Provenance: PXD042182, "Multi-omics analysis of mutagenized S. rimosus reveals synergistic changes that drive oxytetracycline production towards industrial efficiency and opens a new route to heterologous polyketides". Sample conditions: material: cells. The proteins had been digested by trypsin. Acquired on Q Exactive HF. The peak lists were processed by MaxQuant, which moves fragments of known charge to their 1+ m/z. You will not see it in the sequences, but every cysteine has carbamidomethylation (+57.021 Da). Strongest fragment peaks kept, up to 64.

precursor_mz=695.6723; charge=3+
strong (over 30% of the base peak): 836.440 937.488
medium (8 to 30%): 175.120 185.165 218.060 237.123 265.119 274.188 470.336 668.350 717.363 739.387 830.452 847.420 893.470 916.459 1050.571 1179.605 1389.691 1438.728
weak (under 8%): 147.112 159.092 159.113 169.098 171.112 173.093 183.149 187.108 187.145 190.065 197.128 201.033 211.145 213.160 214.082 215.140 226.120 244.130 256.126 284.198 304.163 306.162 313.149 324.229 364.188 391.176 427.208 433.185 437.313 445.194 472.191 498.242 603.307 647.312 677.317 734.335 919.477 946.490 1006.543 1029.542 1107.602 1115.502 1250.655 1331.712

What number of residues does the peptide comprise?
Length: 21 residues.

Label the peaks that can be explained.
y1 at 175.120 | y3 at 427.208 | y4 at 498.242 | y6 at 668.350 | y7 at 739.387 | y8 at 836.440 | y9 at 937.488 | y10 at 1050.571 | y11 at 1179.605 | y12 at 1250.655 | y14 at 1438.728 | b2 at 218.060 | y9-H2O at 919.477 | a2 at 190.065 | internal VS-CO at 159.113 | internal PA at 169.098 | internal GL at 171.112 | internal TA at 173.093 | internal VS at 187.108 | internal LT-CO at 187.145 | internal LT-H2O at 197.128 | internal LT at 215.140 | internal PAG at 226.120 | internal SGV at 244.130

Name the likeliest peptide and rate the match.
GCSGVSVSTAELTPAGLAHDR, 99%

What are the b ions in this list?
b2.